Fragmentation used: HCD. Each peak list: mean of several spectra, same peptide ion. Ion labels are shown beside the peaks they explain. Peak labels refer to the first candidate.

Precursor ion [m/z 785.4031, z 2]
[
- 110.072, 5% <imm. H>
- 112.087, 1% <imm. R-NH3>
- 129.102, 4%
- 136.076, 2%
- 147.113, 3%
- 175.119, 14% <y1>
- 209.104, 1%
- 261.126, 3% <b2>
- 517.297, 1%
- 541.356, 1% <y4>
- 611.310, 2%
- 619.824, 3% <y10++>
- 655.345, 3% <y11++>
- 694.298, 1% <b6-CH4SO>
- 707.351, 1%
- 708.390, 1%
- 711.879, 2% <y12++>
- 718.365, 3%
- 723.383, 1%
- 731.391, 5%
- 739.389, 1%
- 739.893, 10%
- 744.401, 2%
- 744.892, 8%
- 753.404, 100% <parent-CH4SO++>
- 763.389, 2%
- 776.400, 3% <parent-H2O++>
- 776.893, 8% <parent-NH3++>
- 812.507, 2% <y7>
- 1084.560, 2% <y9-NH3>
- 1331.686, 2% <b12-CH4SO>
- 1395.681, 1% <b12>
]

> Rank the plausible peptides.
M[Oxidation]LAHC[Carbamidomethyl]EAVTPIRR
Estimated probability: 99%
Other contenders: none in contention